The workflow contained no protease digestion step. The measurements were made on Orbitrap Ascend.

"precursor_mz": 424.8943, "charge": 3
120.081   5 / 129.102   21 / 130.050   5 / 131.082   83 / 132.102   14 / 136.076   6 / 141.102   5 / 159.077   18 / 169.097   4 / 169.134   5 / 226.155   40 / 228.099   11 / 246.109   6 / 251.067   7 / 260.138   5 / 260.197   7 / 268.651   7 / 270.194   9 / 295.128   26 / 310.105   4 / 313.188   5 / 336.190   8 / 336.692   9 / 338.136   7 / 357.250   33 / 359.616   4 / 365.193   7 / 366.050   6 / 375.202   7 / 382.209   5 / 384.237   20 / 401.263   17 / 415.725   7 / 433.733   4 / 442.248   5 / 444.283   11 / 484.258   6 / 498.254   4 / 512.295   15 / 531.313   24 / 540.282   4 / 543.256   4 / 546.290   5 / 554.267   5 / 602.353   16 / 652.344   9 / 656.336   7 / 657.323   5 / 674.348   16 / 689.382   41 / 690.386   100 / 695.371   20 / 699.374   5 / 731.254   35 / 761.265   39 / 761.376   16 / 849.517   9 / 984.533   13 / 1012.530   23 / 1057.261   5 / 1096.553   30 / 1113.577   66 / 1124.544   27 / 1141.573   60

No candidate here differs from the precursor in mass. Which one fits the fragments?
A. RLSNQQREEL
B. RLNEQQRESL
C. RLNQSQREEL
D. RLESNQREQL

Option C. Matched fragment ions of the b and y series: 7 for A, 4 for B, 10 for C and 3 for D.

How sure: 99%
Peak annotations: 132.102 = y1, 546.290 = y4, 674.348 = y5, 761.376 = y6, 270.194 = b2, 384.237 = b3, 512.295 = b4, 442.248 = b7 2+, 1012.530 = b8, 1141.573 = b9, 656.336 = y5-H2O, 657.323 = y5-NH3, 433.733 = b7-NH3 2+, 498.254 = b8-NH3 2+, 1124.544 = b9-NH3, 984.533 = a8, 1113.577 = a9, 543.256 = internal-QREE